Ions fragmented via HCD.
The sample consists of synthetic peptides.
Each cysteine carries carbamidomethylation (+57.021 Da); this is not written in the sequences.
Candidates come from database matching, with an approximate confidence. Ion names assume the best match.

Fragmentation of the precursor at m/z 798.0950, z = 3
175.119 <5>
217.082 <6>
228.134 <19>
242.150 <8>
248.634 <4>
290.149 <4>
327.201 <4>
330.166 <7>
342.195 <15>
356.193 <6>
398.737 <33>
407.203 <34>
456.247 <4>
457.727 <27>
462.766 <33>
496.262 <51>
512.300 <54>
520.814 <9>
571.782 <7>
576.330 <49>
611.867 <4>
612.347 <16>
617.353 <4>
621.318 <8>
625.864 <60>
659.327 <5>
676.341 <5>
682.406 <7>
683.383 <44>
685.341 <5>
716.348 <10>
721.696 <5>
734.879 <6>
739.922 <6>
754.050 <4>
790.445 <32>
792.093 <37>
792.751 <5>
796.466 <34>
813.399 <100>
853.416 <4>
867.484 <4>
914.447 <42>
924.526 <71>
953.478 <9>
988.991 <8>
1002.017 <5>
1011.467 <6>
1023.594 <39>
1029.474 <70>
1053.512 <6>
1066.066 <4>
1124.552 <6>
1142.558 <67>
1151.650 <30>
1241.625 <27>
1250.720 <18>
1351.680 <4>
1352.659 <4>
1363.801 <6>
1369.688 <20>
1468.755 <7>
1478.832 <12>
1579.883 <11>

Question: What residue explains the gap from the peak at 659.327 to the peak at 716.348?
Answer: A difference of 57.021 is observed; it matches glycine (G), residue mass 57.021.

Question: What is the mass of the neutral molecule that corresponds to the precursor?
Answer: It comes to 2391.263 Da, via (m/z − 1.00728) × 3.

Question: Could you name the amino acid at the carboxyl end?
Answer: That is arginine (R).

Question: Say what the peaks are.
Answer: 175.119 y1, 217.082 internal DT, 228.134 internal QV, 242.150 internal LQ, 248.634 y4^2+, 327.201 internal VQV, 330.166 y5^2+, 342.195 b7^2+, 356.193 internal QVQ, 398.737 b8^2+, 407.203 y7^2+, 456.247 internal QVLD, 457.727 y8^2+, 462.766 b9^2+, 496.262 y4, 512.300 b10^2+, 571.782 y10^2+, 576.330 b11^2+, 612.347 b6, 617.353 b12-NH3^2+, 621.318 y11^2+, 625.864 b12^2+, 659.327 y5, 676.341 y12-H2O^2+, 682.406 b13^2+, 683.383 b7, 685.341 y12^2+, 716.348 y6, 734.879 y13^2+, 739.922 b14^2+, 790.445 b15^2+, 792.093 precursor-H2O^3+, 796.466 b8, 813.399 y7, 867.484 b17^2+, 914.447 y8, 924.526 b9, 1011.467 y9-H2O, 1023.594 b10, 1029.474 y9, 1066.066 b20^2+, 1124.552 y10-H2O, 1142.558 y10, 1151.650 b11, 1241.625 y11, 1250.720 b12, 1351.680 y12-H2O, 1352.659 y12-NH3, 1363.801 b13, 1369.688 y12, 1468.755 y13, 1478.832 b14, 1579.883 b15

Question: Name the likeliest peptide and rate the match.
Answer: RGGLEVALQVQVLDTPGYPHSR
ID confidence: 99%
Lower-ranked matches: none in contention